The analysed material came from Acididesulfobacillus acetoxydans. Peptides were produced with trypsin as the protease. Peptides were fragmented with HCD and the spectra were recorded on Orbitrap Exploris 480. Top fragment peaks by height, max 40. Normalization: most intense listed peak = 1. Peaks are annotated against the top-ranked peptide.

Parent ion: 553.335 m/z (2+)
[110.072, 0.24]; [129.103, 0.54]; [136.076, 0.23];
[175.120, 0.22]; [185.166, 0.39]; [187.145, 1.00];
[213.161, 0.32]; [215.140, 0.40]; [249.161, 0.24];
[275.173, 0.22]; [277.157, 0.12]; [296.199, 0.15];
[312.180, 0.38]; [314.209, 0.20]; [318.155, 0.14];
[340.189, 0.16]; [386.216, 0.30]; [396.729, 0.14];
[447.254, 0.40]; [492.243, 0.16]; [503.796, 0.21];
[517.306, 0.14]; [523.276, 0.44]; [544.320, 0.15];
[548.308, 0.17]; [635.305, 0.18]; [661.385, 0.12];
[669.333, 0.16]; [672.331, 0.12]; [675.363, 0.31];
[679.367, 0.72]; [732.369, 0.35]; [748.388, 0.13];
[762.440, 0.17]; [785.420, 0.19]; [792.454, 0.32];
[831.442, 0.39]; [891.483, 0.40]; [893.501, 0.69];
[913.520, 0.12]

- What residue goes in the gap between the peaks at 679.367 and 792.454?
  Difference 113.087, in line with leucine or isoleucine (L/I) (residue mass 113.084).

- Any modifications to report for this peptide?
  None to report.

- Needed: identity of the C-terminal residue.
  Arginine, written R.

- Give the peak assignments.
  110.072 immonium H | 175.120 y_1 | 185.166 a_2 | 187.145 internal LT-28 | 213.161 b_2 | 215.140 internal LT | 296.199 b_3-18 | 314.209 b_3 | 340.189 y_7^2+ | 386.216 y_4 | 396.729 y_8^2+ | 447.254 y_9^2+ | 503.796 y_10^2+ | 523.276 y_5 | 544.320 parent-18^2+ | 679.367 y_7 | 792.454 y_8 | 893.501 y_9

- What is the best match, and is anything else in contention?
  #1 VLTIGVHGPGR, probability 0.90
Another precursor seems to contribute: SLREDALKLHADHR/3 at m/z 554.30, with 312.180 y_2 | 635.305 y_5 | 672.331 b_6 | 748.388 y_6 | 785.420 b_7 | 913.520 b_8